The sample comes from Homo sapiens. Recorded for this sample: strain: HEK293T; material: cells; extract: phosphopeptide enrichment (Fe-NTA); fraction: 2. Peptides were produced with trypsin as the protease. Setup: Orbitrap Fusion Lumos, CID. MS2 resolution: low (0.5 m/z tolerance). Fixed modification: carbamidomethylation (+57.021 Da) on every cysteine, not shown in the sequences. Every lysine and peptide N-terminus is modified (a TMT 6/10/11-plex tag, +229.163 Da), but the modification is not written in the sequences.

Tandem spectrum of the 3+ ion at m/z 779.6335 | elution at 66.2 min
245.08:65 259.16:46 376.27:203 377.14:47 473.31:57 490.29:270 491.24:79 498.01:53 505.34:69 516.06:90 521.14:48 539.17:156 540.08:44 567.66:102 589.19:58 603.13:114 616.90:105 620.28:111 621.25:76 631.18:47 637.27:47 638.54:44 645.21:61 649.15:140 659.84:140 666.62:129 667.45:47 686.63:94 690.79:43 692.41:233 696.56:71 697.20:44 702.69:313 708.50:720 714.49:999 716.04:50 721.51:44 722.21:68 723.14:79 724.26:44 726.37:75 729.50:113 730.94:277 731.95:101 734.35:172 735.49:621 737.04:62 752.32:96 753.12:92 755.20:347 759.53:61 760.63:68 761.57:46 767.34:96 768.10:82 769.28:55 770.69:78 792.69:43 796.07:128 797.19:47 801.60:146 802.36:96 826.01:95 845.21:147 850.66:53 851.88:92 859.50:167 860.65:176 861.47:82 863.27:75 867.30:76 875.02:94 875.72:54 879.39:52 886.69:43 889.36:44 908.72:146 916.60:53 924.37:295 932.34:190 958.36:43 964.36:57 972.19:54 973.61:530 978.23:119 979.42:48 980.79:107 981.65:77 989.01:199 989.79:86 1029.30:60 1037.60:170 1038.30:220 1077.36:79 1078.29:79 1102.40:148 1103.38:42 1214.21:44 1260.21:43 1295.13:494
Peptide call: EMLMEDVGS(ph)EEEQEEED
Estimated probability: 90%
PTMs: phosphorylation on S9
Monoisotopic mass: 2335.8800 Da
Explained intensity: 20%
Source protein: Nuclear ubiquitous casein and cyclin-dependent kinase substrate 1 (NUCKS1, Q9H1E3)
Residues: 105-121
Taxon: Homo sapiens
Residues whose order the peaks leave open: E1-M2, L3-M4, E5-G8, S9-E12
Fragment annotation:
973.61 b14^2
924.37 b14-H3PO4^2
490.29 b2
1038.30 b15^2
989.01 b15-H3PO4^2
734.35 b4
1102.40 b16^2
908.72 b13^2
649.15 y5
796.07 b12-H3PO4^2
567.66 b8^2
491.24 b2 13C
245.08 y2-H2O
521.14 y4
889.36 y7-H2O